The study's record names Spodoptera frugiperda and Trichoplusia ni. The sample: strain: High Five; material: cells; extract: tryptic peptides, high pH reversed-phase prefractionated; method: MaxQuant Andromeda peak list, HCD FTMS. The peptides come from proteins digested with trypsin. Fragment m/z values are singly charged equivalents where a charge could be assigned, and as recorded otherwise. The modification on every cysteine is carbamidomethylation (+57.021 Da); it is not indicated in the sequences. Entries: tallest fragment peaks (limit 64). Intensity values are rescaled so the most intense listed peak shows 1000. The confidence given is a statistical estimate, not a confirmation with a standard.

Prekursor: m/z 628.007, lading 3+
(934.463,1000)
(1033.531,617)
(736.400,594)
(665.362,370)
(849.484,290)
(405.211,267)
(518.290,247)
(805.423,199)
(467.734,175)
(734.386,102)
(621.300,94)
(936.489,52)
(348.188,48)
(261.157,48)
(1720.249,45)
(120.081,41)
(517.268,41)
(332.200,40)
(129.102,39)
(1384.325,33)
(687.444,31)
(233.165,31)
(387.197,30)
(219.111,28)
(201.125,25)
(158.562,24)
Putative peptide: LGHPSEIAEVIAFLGSNK
Confidence: firm
Modifications: none
Chemical formula: C85H136N22O26
Bond coverage: 11 of 17
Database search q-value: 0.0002
From protein: (3R)-3-hydroxyacyl-CoA dehydrogenase (LOC113494539, A0A7E5VKA9)
Residues: 222-239
Protein's organism: Trichoplusia ni
Measured neutral mass: 1880.999 Da
Annotated peaks:
(934.463,1000) = b9
(1033.531,617) = b10
(736.400,594) = y7
(665.362,370) = y6
(849.484,290) = y8
(405.211,267) = y4
(518.290,247) = y5
(805.423,199) = b8
(467.734,175) = b9(2+)
(734.386,102) = b7
(621.300,94) = b6
(936.489,52) = unknown
(348.188,48) = y3
(261.157,48) = y2
(1720.249,45) = unknown
(120.081,41) = imm. F
(517.268,41) = b10(2+)
(332.200,40) = internal IAF
(129.102,39) = y1-H2O
(1384.325,33) = unknown
(687.444,31) = unknown
(233.165,31) = unknown
(387.197,30) = y4-H2O
(219.111,28) = internal AF
(201.125,25) = unknown
(158.562,24) = unknown